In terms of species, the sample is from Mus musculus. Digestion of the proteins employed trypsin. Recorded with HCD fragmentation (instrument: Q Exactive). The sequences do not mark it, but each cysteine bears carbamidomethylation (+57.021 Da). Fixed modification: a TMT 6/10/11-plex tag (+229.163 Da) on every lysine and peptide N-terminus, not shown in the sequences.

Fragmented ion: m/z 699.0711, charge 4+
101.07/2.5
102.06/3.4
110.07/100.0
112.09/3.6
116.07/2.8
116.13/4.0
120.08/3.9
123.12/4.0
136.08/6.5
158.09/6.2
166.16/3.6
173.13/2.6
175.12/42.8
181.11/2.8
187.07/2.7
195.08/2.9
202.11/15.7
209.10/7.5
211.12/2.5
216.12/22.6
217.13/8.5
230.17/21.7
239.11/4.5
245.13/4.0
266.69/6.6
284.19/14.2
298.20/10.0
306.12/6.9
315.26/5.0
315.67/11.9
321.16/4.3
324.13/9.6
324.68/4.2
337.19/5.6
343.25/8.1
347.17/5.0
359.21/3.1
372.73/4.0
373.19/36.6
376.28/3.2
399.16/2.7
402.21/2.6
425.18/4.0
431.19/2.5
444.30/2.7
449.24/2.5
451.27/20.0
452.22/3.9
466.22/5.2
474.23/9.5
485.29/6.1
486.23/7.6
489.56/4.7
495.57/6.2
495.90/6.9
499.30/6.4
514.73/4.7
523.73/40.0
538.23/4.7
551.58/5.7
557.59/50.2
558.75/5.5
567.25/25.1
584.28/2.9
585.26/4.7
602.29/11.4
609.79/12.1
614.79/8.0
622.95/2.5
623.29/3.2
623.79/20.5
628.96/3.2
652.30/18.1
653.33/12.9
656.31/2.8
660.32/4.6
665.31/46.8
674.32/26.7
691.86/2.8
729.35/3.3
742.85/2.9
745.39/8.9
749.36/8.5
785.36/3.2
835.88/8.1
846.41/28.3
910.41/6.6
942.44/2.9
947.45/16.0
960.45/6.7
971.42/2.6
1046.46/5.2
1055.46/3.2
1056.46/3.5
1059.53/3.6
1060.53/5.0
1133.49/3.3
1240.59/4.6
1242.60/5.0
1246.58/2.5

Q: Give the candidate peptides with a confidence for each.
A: ERDDGEDSLTHADVNPFQTM[+15.9949]DR [99%]

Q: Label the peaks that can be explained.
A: Imm-Q (101.07), Imm-E (102.06), Imm-H (110.07), Imm-R-NH3 (112.09), Imm-F (120.08), y1-NH3 (158.09), y1 (175.12), HA-CO internal (181.11), GE internal (187.07), HA internal (209.10), TH-CO internal (211.12), PF-CO internal (217.13), tag ion (230.17), TH internal (239.11), PF internal (245.13), b3++ (315.67), HAD internal (324.13), b1 (359.21), b4++ (373.19), THAD internal (425.18), b6++ (466.22), y4-CH4SO (474.23), b11+++ (495.57), b11+++ M+1 (495.90), b7-H2O++ (514.73), b7++ (523.73), y4 (538.23), b13+++ (557.59), b8++ (567.25), y5-CH4SO (602.29), b9-H2O++ (614.79), b9++ (623.79), b10-H2O++ (665.31), b10++ (674.32), b11++ (742.85), y6-CH4SO (749.36), b5-NH3 (785.36), b13++ (835.88), y7-CH4SO (846.41), y7 (910.41), b15++ (942.44), y8-CH4SO (960.45), b7 (1046.46), y9-CH4SO (1059.53), b8 (1133.49), b9 (1246.58)

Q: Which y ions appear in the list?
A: y1, y4 and y7.

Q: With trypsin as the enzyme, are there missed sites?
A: 1, after R2.